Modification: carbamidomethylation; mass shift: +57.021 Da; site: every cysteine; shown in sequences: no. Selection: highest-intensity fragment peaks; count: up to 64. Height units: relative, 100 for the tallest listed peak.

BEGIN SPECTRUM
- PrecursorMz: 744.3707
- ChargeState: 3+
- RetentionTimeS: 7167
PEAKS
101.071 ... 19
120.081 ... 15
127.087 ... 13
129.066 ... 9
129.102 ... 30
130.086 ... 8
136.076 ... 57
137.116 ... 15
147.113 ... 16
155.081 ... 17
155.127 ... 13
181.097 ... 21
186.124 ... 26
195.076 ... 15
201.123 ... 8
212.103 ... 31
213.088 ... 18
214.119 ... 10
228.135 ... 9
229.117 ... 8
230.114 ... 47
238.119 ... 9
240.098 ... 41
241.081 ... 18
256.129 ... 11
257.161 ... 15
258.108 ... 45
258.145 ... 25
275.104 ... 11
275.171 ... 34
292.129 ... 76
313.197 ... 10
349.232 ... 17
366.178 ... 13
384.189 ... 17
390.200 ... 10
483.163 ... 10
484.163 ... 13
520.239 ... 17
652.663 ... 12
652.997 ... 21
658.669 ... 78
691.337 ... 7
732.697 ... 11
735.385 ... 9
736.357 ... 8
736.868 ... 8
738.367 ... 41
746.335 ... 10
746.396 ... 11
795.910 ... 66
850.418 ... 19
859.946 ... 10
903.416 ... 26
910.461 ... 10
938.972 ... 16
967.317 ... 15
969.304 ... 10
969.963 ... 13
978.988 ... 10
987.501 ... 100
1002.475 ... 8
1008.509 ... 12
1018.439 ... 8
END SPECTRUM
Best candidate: QEPGTQPYNIREDSILDQK
ID confidence: 90%
PTMs: none
Molecular formula: C95H151N27O35
Calculated monoisotopic mass: 2230.0866 Da
Explained intensity: 60%
Source protein: Sodium-independent sulfate anion transporter (SLC26A11, Q86WA9)
Ion assignments:
m/z 101.071: a1
m/z 127.087: internal-PG-CO
m/z 129.102: y1-H2O
m/z 130.086: y1-NH3
m/z 136.076: immonium Y
m/z 147.113: y1
m/z 155.081: internal-PG
m/z 201.123: internal-SI
m/z 228.135: internal-NI
m/z 229.117: internal-LD
m/z 230.114: a2
m/z 238.119: internal-PGT-H2O
m/z 240.098: b2-H2O
m/z 241.081: b2-NH3
m/z 256.129: internal-PGT
m/z 257.161: y2-H2O
m/z 258.108: b2
m/z 258.145: y2-NH3
m/z 275.171: y2
m/z 384.189: internal-PGTQ
m/z 390.200: y3
m/z 658.669: y17+++
m/z 738.367: prec-H2O+++
m/z 795.910: y13++
m/z 859.946: y14++
m/z 910.461: y15++
m/z 938.972: y16++
m/z 969.963: b17-H2O++
m/z 978.988: y17-NH3++
m/z 987.501: y17++

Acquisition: The sample derives from Homo sapiens. Recorded for this sample: material: breast tumour tissue (FFPE) spiked with super-SILAC mix. Proteolytic enzyme: trypsin. Spectra were acquired by HCD fragmentation.